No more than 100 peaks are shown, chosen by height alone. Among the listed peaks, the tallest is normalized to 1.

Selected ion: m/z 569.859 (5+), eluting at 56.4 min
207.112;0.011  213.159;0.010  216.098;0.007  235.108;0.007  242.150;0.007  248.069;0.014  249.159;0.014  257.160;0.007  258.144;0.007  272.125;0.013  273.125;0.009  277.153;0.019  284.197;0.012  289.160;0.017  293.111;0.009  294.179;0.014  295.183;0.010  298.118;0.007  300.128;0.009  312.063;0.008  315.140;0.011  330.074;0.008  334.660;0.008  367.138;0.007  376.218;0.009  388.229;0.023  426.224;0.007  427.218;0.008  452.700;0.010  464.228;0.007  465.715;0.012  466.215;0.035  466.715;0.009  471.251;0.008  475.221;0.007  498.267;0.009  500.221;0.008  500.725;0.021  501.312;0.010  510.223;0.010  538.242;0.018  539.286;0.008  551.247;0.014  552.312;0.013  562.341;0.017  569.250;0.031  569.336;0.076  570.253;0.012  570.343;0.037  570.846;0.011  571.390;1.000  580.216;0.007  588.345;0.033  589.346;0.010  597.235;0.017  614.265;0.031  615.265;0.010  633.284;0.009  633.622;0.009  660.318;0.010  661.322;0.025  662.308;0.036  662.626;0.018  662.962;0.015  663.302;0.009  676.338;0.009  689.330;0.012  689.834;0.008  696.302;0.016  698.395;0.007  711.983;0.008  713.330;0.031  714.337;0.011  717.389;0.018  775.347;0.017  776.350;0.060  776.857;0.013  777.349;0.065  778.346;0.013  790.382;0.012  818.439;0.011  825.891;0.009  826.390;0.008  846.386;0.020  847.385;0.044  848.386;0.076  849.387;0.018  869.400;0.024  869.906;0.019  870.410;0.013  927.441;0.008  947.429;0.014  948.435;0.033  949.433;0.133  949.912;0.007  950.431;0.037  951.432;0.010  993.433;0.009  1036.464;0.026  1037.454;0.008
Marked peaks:
- y3 +TQK, 376.218
- y4 +Y, 539.286
- y5 +H, 676.338
- y6 +N, 790.382
- y7 +H, 927.441
- y7^2, 464.228
- y11^2, 689.330
- y15^2, 949.912
- y16^2 +S, 993.433
- y16^3, 662.626
- b2 +WQ, 315.140
- b4 +QG, 500.221
- b5 +N, 614.265
- b6 +V, 713.330
- b8 +FS, 947.429
- y2-H2O, 257.160
- y2-NH3, 258.144
- b2-NH3, 298.118
- b5-NH3, 597.235
- b6-NH3, 696.302
- b5+i, 615.265
- y16^3+i, 662.962
- y16^3+2i, 663.302
- y11^2+i, 689.834
- b6+i, 714.337
Rank 1: WQQGNVFSC[Carbamidomethyl]S[Formyl]VM[Oxidation]HEALHNHYTQK, probability 80%; or WQQGNVFS[Formyl]C[Carbamidomethyl]SVM[Oxidation]HEALHNHYTQK, probability 5%; or anything else, probability 15%
Measured neutral mass: 2844.259 Da

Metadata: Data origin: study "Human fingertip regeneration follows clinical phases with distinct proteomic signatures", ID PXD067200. Organism(s): Homo sapiens. The peptides come from proteins digested with trypsin. The instrument was Q Exactive HF.